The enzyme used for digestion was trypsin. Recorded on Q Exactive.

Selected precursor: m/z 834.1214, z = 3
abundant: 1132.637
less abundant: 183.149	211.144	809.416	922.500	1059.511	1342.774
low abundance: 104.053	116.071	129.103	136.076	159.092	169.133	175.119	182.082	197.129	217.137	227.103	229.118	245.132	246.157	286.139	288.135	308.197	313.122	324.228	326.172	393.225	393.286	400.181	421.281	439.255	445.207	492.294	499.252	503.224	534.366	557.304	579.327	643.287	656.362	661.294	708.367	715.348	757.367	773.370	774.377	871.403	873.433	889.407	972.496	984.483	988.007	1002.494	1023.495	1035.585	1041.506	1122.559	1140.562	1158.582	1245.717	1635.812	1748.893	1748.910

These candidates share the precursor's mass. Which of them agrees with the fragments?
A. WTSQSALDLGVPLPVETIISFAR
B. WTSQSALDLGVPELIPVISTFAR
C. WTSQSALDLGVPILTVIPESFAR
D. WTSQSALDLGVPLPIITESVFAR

D, that is, WTSQSALDLGVPLPIITESVFAR.

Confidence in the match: high, 99%
Assignments: imm(W) = 159.09, internal VP-CO = 169.13, y1 = 175.12, internal PL-CO = 183.15, internal VP = 197.13, internal PL = 211.14, internal LD = 229.12, y2 = 246.16, internal DLG = 286.14, b2 = 288.14, internal PLP = 308.20, internal LPI = 324.23, y3 = 393.23, internal PLPI = 421.28, y4 = 492.29, b4 = 503.22, internal PLPII = 534.37, y5 = 579.33, b6-H2O = 643.29, b6 = 661.29, y6 = 708.37, b7 = 774.38, y7 = 809.42, b8-H2O = 871.40, b8 = 889.41, y8 = 922.50, b9-H2O = 984.48, b9 = 1002.49, y9 = 1035.59, b10-H2O = 1041.51, b10 = 1059.51, y10 = 1132.64, b11-H2O = 1140.56, b11 = 1158.58, y11 = 1245.72, y12 = 1342.77